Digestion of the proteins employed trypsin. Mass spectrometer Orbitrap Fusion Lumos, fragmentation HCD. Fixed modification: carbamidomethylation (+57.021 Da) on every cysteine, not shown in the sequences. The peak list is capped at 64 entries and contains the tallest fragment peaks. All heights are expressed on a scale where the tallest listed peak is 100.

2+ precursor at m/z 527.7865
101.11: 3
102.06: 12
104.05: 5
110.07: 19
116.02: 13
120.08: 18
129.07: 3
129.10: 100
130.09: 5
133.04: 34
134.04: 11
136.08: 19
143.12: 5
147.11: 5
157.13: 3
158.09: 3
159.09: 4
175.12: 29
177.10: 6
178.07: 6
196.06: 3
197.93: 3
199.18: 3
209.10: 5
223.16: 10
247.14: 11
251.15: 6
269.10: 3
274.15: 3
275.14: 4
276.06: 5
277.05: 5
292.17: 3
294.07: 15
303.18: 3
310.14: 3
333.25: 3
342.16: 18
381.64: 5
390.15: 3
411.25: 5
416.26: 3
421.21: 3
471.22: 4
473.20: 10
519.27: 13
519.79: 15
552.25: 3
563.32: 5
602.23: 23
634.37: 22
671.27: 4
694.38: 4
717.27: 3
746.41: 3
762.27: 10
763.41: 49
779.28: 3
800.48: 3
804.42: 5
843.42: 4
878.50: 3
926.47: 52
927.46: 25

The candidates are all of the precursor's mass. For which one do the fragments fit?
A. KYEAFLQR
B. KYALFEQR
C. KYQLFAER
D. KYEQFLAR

Candidate A. Compare the matched b and y ions: 9 for A, 5 for B, 4 for C and 7 for D.

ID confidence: 99%
Marked peaks: [(101.11, "a1"), (102.06, "imm E"), (120.08, "imm F"), (136.08, "imm Y"), (158.09, "y1-NH3"), (175.12, "y1"), (274.15, "b2-H2O"), (275.14, "b2-NH3"), (292.17, "b2"), (303.18, "y2"), (416.26, "y3"), (421.21, "b3"), (519.27, "p-NH3++"), (563.32, "y4"), (634.37, "y5"), (763.41, "y6"), (926.47, "y7")]